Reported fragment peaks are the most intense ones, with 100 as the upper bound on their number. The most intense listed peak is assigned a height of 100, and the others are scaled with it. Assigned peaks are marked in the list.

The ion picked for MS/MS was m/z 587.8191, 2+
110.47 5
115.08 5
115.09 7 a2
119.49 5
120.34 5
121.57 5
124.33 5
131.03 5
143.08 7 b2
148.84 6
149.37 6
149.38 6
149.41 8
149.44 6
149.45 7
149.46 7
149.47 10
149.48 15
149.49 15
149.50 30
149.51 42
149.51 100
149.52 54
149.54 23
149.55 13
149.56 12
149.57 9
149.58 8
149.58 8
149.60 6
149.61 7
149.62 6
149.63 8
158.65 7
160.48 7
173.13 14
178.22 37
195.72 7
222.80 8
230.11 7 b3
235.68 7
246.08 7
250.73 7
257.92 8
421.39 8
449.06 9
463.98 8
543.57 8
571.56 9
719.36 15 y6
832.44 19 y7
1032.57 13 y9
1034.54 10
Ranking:
1) AASLLNELESK | 0.90
Modifications: none | Mass error: -0.4 ppm | Explained intensity: 10% | Species: Plasmodium berghei | Measured neutral mass: 1173.624 Da | Residues the ladder does not order: N6-K11

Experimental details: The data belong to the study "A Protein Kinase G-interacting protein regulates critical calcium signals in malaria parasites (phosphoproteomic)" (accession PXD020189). Material from Plasmodium berghei ANKA was analysed. The study examines how the cGMP-dependent protein kinase PKG controls calcium signals in malaria parasites through its partner protein ICM1. Phosphoproteomic analysis in Plasmodium berghei gametocytes maps a densely phosphorylated ICM1 region whose phosphorylation depends on PKG activity. Protease for the digest: trypsin. MS used: Orbitrap Fusion Lumos.